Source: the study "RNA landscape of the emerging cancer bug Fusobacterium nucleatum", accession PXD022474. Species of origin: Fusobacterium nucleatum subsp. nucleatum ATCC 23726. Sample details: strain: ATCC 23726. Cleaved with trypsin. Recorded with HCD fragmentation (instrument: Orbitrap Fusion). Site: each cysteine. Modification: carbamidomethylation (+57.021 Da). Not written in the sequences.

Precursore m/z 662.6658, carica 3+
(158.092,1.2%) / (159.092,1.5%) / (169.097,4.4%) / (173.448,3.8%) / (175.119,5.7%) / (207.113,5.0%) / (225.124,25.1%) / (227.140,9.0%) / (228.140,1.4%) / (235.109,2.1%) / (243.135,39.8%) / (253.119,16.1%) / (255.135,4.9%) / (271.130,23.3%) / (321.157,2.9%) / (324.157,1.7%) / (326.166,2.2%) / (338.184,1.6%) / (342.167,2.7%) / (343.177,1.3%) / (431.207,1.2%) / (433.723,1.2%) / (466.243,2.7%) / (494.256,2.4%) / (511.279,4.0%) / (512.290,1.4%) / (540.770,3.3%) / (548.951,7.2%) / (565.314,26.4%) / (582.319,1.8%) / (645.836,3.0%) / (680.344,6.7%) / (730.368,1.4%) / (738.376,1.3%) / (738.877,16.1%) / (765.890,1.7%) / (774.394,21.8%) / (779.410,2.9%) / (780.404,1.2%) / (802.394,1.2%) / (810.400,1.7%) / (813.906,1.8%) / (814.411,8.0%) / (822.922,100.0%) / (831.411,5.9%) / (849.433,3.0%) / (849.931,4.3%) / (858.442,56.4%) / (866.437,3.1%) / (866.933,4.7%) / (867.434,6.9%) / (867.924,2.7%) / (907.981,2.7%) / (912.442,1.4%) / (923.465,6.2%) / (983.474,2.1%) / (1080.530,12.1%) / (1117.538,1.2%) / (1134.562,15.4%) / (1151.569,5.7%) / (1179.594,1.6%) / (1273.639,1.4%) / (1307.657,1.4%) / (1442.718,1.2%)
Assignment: (ac)-EVAPAWRPNGSVDVQYR (probable)
Mods: acetylation on the N-terminus
Calculated mass: 1984.9755 Da
Mass error: +0.0 ppm
Intensity explained: 77%
Cleavages seen: 15 of 16
Protein: Major outer membrane protein (HMPREF0397_1003, D5RCR8)
Location: 49-65
Organism: Fusobacterium nucleatum
Precursor neutral mass: 1984.976 Da
Residues the ladder does not order: P8-N9
Labelled peaks: 822.922 -> y14++, 858.442 -> y15++, 243.135 -> a2, 565.314 -> y4, 271.130 -> b2, 774.394 -> y13++, 253.119 -> b2-H2O, 738.877 -> y12++, 1134.562 -> y10, 814.411 -> y14-NH3++, 548.951 -> y14+++, 680.344 -> y5, 923.465 -> y8, 175.119 -> y1, 169.097 -> int. AP, 849.931 -> y15-NH3++, 511.279 -> int. PAWR, 866.437 -> y7, 645.836 -> y11++, 849.433 -> y15-H2O++, 321.157 -> y2-NH3, 779.410 -> y6, 466.243 -> y3, 342.167 -> b3, 907.981 -> y16++, 765.890 -> y13-NH3++, 324.157 -> b3-H2O, 338.184 -> y2, 159.092 -> imm W, 1273.639 -> y11-NH3, 730.368 -> y12-NH3++, 433.723 -> y7++, 158.092 -> y1-NH3, 1117.538 -> y10-NH3